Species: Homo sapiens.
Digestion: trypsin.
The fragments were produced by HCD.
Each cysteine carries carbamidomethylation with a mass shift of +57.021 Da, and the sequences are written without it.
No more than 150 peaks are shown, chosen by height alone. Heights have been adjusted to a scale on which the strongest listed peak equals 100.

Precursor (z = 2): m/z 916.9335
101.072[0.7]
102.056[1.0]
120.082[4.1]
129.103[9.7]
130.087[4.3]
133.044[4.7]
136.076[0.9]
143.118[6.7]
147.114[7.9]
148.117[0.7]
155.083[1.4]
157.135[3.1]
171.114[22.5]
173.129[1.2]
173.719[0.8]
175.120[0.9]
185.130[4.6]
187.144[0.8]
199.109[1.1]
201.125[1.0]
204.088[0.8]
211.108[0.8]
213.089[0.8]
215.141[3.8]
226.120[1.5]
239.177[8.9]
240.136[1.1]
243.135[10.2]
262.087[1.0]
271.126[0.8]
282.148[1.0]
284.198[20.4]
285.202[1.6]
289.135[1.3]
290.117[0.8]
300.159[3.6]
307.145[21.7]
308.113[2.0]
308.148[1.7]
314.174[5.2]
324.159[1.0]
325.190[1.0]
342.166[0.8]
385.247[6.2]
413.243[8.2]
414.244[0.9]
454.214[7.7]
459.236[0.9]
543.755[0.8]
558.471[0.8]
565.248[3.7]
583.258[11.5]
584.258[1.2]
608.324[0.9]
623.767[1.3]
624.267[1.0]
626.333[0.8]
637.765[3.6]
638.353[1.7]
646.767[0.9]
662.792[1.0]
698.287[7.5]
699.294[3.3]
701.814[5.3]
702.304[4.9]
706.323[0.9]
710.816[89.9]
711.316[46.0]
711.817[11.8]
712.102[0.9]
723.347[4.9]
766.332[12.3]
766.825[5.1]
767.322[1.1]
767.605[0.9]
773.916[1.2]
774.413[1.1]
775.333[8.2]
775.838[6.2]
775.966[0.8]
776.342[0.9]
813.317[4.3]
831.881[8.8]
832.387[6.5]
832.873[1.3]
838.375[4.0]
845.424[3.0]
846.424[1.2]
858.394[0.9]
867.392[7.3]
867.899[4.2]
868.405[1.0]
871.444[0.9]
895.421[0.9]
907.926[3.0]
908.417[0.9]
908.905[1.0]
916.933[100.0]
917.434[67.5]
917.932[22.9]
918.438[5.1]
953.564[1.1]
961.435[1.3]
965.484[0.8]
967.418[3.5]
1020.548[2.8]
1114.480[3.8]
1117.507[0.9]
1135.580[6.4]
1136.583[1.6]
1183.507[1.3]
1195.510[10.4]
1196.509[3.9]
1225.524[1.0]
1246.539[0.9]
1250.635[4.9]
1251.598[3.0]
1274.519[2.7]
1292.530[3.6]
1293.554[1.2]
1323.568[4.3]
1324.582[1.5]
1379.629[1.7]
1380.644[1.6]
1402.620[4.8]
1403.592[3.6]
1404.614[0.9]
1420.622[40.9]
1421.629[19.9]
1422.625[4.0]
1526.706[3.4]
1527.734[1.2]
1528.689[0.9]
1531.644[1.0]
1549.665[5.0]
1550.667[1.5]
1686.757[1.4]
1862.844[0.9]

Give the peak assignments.
102.056 is Imm-E; 120.082 is Imm-F; 129.103 is y1-H2O; 130.087 is y1-NH3; 133.044 is Imm-C(cam); 143.118 is a2; 147.114 is y1; 148.117 is y1 M+1; 155.083 is internal-PG; 157.135 is internal-AI-CO; 171.114 is b2; 185.130 is internal-AI; 215.141 is internal-IE-CO; 226.120 is internal-PGA; 243.135 is internal-IE; 284.198 is b3; 285.202 is b3 M+1; 289.135 is y2-H2O; 290.117 is y2-NH3; 307.145 is y2; 308.148 is y2 M+1; 314.174 is internal-AIE; 385.247 is a4; 413.243 is b4; 414.244 is b4 M+1; 454.214 is y3; 565.248 is y4-H2O; 583.258 is y4; 584.258 is y4 M+1; 638.353 is b7; 698.287 is y5; 699.294 is y5 M+1; 701.814 is y12-H2O++; 702.304 is y12-NH3++; 710.816 is y12++; 711.316 is y12++ M+1; 711.817 is y12++ M+2; 766.332 is y13-H2O++; 775.333 is y13++; 775.838 is y13++ M+1; 776.342 is y13++ M+2; 813.317 is y6; 831.881 is y14++; 832.387 is y14++ M+1; 858.394 is y15-H2O++; 867.392 is y15++; 867.899 is y15++ M+1; 868.405 is y15++ M+2; 907.926 is p-H2O++; 916.933 is p++; 917.434 is p++ M+1; 917.932 is p++ M+2; 918.438 is p++ M+3; 1020.548 is b10; 1135.580 is b11; 1136.583 is b11 M+1; 1195.510 is y9; 1196.509 is y9 M+1; 1323.568 is y11; 1324.582 is y11 M+1; 1402.620 is y12-H2O; 1403.592 is y12-NH3; 1420.622 is y12; 1421.629 is y12 M+1; 1422.625 is y12 M+2; 1531.644 is y13-H2O; 1549.665 is y13; 1550.667 is y13 M+1; 1686.757 is b15

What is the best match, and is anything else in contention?
VAIEPGAPREN(+0.98)DEFCK, 0.99

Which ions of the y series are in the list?
y1, y2, y3, y4, y5, y6, y9, y11, y12, y13, y14 and y15.